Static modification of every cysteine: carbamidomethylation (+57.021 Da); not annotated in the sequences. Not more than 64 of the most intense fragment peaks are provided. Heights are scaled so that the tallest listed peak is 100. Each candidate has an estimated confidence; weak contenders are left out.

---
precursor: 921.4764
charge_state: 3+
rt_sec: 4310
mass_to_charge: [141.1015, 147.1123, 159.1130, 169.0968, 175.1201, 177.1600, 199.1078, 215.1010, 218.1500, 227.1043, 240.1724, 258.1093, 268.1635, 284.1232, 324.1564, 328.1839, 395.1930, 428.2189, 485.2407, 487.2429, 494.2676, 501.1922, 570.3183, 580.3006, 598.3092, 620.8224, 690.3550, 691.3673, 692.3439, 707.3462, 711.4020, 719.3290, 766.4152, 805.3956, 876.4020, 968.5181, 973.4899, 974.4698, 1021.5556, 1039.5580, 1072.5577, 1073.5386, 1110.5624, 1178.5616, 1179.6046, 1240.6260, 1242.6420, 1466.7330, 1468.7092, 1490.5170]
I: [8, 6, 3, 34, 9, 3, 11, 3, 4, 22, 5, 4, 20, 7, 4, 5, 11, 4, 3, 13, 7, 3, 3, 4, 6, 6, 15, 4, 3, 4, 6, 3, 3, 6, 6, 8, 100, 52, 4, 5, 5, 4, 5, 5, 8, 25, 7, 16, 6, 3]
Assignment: AGEGLGLIQEAASVPEPAVPADLAEMAR - 99%
Modifications: none
Molecular formula: C119H196N32O41S
Calculated monoisotopic mass: 2761.3956 Da
Share of listed intensity explained: 67%
Precursor neutral mass: 2761.407 Da
Identified fragments:
int(PA-CO)	141.1015
int(PA)	169.0968
y1	175.1201
int(PE-CO)	199.1078
int(PE)	227.1043
b3	258.1093
int(PAD)	284.1232
int(PEP)	324.1564
int(PEPA)	395.1930
b5	428.2189
b6	485.2407
y9++	487.2429
b7-H2O	580.3006
b7	598.3092
y12++	620.8224
y6	690.3550
b8	711.4020
y7	805.3956
b10	968.5181
y9	973.4899
b11	1039.5580
y10	1072.5577
b12	1110.5624
b13-H2O	1179.6046
y12	1240.6260
y14	1466.7330

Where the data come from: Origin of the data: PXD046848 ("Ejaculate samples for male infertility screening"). The sample was taken from Homo sapiens. The study compares the proteome of whole ejaculate with the proteomes of seminal plasma and spermatozoa separated from the same ejaculate. The aim is to judge whether ejaculate can serve as a simple specimen for protein markers of male fertility. Semen came from three healthy normozoospermic fertile donors; each fraction was measured by label-free shotgun proteomics with technical replicate injections. Conditions of this sample: material: spermatozoa; clinical group: healthy normozoospermic fertile. Protease used: trypsin. The peptides were measured on Q Exactive HF.